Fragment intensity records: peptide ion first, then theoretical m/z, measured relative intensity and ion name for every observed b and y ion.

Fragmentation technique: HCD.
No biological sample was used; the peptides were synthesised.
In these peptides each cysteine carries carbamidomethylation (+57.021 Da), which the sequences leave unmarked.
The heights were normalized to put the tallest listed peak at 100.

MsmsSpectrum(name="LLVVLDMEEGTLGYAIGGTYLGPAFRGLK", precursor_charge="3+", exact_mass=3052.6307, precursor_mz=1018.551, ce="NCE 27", mz=[147.113, 227.175, 317.218, 326.244, 425.312, 538.396, 640.362, 653.423, 668.872, 725.414, 760.933, 784.464, 788.478, 842.464, 845.499, 870.975, 913.506, 927.517, 958.583, 978.041, 1006.552, 1071.073, 1135.594, 1201.115, 1258.628, 1315.170, 1336.737, 1364.704, 1414.239], intensity=[2, 100, 2, 90, 42, 12, 3, 9, 8, 4, 4, 6, 5, 2, 14, 15, 3, 7, 5, 8, 24, 20, 20, 18, 37, 27, 17, 18, 7], label=["y1", "b2", "y3", "b3", "b4", "b5", "y12++", "b6", "y13++", "y14++", "y15++", "b7", "y7", "y16++", "y8", "y17++", "b8", "y18++", "y9", "y19++", "y20++", "y21++", "y22++", "y23++", "y24++", "y25++", "y13", "y26++", "y27++"])

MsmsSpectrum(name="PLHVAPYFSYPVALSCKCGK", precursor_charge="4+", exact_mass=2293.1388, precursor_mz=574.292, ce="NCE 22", mz=[147.113, 211.144, 259.658, 308.184, 348.203, 373.860, 389.716, 428.214, 447.271, 462.225, 463.250, 506.248, 506.766, 511.760, 518.309, 560.286, 588.298, 592.953, 641.818, 685.334, 695.341, 758.868, 778.419, 778.425, 888.926, 925.493, 1012.525], intensity=[2, 2, 9, 14, 4, 11, 14, 6, 4, 3, 15, 13, 12, 4, 25, 100, 6, 42, 18, 66, 5, 34, 23, 23, 6, 4, 4], label=["y1", "b2", "b5++", "b6++", "b3", "y10+++", "b7++", "y11+++", "b4", "y8++", "b8++", "y13+++", "b9++", "y9++", "b5", "y10++", "b10++", "y15+++", "y11++", "y12++", "y18+++", "y13++", "b14++", "b7", "y15++", "b8", "b9"])

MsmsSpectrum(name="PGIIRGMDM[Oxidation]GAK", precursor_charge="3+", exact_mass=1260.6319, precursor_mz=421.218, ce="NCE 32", mz=[147.113, 155.081, 218.150, 268.166, 275.171, 420.723, 422.207, 497.744, 554.286, 582.797, 840.440], intensity=[100, 31, 16, 18, 17, 37, 14, 6, 8, 85, 5], label=["y1", "b2", "y2", "b3", "y3", "b8++", "y4", "y9++", "y10++", "y11++", "b8"])

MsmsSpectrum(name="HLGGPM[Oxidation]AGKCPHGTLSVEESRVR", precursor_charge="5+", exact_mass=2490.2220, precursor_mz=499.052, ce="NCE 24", mz=[175.119, 231.627, 251.150, 259.164, 305.144, 323.685, 340.663, 365.193, 369.174, 420.531, 439.538, 457.244, 462.246, 473.220, 481.257, 489.595, 510.915, 513.236, 537.799, 539.926, 542.939, 572.948, 585.637, 588.323, 604.644, 609.281, 615.963, 616.833, 628.323, 630.292, 658.977, 677.335, 680.318, 685.363, 733.889, 809.385, 813.904, 923.440], intensity=[3, 35, 32, 61, 39, 18, 5, 47, 2, 28, 13, 3, 3, 7, 18, 3, 2, 3, 13, 2, 8, 3, 14, 18, 55, 13, 9, 81, 100, 3, 17, 12, 2, 5, 20, 3, 6, 6], label=["y1", "b5++", "b2", "y4++", "b6++", "y5++", "b7++", "b4", "b8++", "b12+++", "b13+++", "y12+++", "b5", "b14+++", "y8++", "y13+++", "b15+++", "b10++", "y9++", "b16+++", "y14+++", "b17+++", "y15+++", "y10++", "y16+++", "b6", "b18+++", "y11++", "y17+++", "b12++", "b19+++", "y18+++", "b7", "y12++", "y13++", "b16++", "y14++", "b18++"])

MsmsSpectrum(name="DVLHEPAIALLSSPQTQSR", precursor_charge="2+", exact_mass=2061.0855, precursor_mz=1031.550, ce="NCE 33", mz=[175.119, 215.103, 262.151, 328.187, 465.246, 491.257, 594.288, 619.316, 691.341, 716.369, 734.910, 762.378, 803.401, 867.960, 875.462, 890.433, 924.502, 946.499, 1003.517, 1116.601, 1172.667, 1187.638, 1300.722, 1371.759, 1468.812, 1597.854], intensity=[7, 7, 1, 3, 58, 1, 85, 1, 3, 14, 3, 7, 11, 9, 8, 18, 1, 5, 16, 13, 4, 27, 7, 4, 100, 12], label=["y1", "b2", "y2", "b3", "b4", "y4", "b5", "y5", "b6", "y6", "y14++", "b7", "y7", "y16++", "b8", "y8", "y17++", "b9", "y9", "y10", "b11", "y11", "y12", "y13", "y14", "y15"])

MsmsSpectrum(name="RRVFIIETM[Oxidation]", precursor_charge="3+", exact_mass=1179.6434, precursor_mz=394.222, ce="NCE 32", mz=[157.108, 166.053, 206.643, 267.101, 280.177, 313.210, 336.719, 393.261, 457.782, 508.306, 559.346, 672.430, 785.514, 914.557], intensity=[5, 67, 2, 11, 18, 1, 51, 53, 100, 11, 4, 16, 5, 4], label=["b2++", "y1", "b3++", "y2", "b4++", "b2", "b5++", "b6++", "b7++", "b8++", "b4", "b5", "b6", "b7"])

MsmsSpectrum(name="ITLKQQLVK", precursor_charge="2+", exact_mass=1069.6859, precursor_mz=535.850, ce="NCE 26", mz=[147.113, 215.139, 246.181, 328.223, 356.721, 359.265, 372.242, 413.263, 428.784, 456.318, 479.308, 487.324, 584.377, 615.382, 712.435, 743.477, 825.519, 856.561, 924.588, 957.609], intensity=[35, 31, 16, 2, 5, 6, 8, 8, 54, 3, 100, 6, 4, 30, 16, 45, 28, 61, 24, 21], label=["y1", "b2", "y2", "b3", "b6++", "y3", "y6++", "b7++", "y7++", "b4", "y8++", "y4", "b5", "y5", "b6", "y6", "b7", "y7", "b8", "y8"])